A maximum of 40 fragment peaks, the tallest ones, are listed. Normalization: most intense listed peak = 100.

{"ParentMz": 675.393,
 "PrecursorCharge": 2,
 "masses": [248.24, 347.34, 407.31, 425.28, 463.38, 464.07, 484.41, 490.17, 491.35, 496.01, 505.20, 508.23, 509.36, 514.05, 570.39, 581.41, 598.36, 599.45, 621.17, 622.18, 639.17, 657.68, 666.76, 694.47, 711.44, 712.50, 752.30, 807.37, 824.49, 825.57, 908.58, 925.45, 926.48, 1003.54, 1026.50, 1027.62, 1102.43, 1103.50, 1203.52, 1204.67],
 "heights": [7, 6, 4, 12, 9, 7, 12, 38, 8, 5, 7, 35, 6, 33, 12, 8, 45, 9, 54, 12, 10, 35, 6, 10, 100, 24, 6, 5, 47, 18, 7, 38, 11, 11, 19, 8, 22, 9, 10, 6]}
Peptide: (-17.03)-QVITTILNHVTK (prob. 99%)
Molecular formula: C61H104N16O18 | Intensity explained: 76% | Cleavages seen: 10 of 11 | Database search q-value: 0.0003 | Measured neutral mass: 1348.771 Da | Order not fixed by the main ion series: Q1-V2
Assigned peaks: 248.24: y2, 347.34: y3, 484.41: y4, 598.36: y5, 711.44: y6, 824.49: y7, 925.45: y8, 463.38: y8^2, 1026.50: y9, 514.05: y9^2, 570.39: y10^2, 425.28: b4, 639.17: b6, 752.30: b7, 1003.54: b9, 1102.43: b10, 1203.52: b11, 581.41: y5-NH3, 694.47: y6-NH3, 807.37: y7-NH3, 908.58: y8-NH3, 407.31: b4-H2O, 508.23: b5-H2O, 599.45: y5 isotope, 712.50: y6 isotope, 825.57: y7 isotope, 926.48: y8 isotope, 1027.62: y9 isotope, 1103.50: b10 isotope, 1204.67: b11 isotope

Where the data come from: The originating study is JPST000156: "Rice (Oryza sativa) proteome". Source organism: Oryza sativa. Shotgun proteogenomics of undifferentiated cultured rice cells to build a proteome database that maps peptides to the rice genome and finds novel gene features. Tryptic digests were analysed unfractionated or after strong cation exchange or isoelectric focusing fractionation. Digestion of the proteins employed trypsin. The experiment used LTQ Orbitrap as its mass spectrometer. Fragment tolerance: 0.5 m/z.